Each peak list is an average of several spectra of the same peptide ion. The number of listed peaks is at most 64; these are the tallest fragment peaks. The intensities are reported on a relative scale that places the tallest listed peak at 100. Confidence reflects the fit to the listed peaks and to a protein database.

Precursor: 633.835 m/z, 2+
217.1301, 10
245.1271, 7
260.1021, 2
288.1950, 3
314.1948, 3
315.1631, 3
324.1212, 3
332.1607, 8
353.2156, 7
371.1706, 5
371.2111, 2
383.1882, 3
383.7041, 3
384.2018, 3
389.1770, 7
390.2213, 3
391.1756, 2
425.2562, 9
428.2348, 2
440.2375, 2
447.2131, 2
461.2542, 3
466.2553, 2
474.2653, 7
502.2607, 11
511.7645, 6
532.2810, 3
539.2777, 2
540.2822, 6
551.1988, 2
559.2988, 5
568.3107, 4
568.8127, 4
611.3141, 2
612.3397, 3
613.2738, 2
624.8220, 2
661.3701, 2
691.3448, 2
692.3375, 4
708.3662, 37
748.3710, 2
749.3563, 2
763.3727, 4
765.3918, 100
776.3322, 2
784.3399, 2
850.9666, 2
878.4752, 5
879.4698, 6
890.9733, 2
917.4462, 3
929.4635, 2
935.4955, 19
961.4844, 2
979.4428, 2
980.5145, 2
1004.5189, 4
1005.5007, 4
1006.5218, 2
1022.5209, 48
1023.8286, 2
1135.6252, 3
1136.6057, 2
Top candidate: MLSGIGPADHLR, confident
Mods: none | Calculated mass: 1265.6550 Da | Bond coverage: 10 of 11
Assignments:
217.1301, 10 "a2"
245.1271, 7 "b2"
260.1021, 2 "?"
288.1950, 3 "y2"
314.1948, 3 "?"
315.1631, 3 "internal SGIG"
324.1212, 3 "internal ADH"
332.1607, 8 "b3"
353.2156, 7 "?"
371.1706, 5 "b4-H2O"
371.2111, 2 "?"
383.1882, 3 "y7²⁺"
383.7041, 3 "?"
384.2018, 3 "?"
389.1770, 7 "b4"
390.2213, 3 "?"
391.1756, 2 "?"
425.2562, 9 "y3"
428.2348, 2 "?"
440.2375, 2 "?"
447.2131, 2 "?"
461.2542, 3 "?"
466.2553, 2 "?"
474.2653, 7 "a5"
502.2607, 11 "b5"
511.7645, 6 "y10²⁺"
532.2810, 3 "?"
539.2777, 2 "?"
540.2822, 6 "y4"
551.1988, 2 "?"
559.2988, 5 "b6"
568.3107, 4 "y11²⁺"
568.8127, 4 "y11²⁺ iso1"
611.3141, 2 "y5"
612.3397, 3 "?"
613.2738, 2 "?"
624.8220, 2 "precursor-H2O²⁺"
661.3701, 2 "?"
691.3448, 2 "y6-NH3"
692.3375, 4 "?"
708.3662, 37 "y6"
748.3710, 2 "y7-NH3"
749.3563, 2 "?"
763.3727, 4 "?"
765.3918, 100 "y7"
776.3322, 2 "?"
784.3399, 2 "?"
850.9666, 2 "?"
878.4752, 5 "y8"
879.4698, 6 "?"
890.9733, 2 "?"
917.4462, 3 "?"
929.4635, 2 "?"
935.4955, 19 "y9"
961.4844, 2 "?"
979.4428, 2 "b10"
980.5145, 2 "?"
1004.5189, 4 "y10-H2O"
1005.5007, 4 "y10-NH3"
1006.5218, 2 "?"
1022.5209, 48 "y10"
1023.8286, 2 "?"
1135.6252, 3 "y11"
1136.6057, 2 "?"

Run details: The biological source of the sample is Zea mays. Fragmented using CID.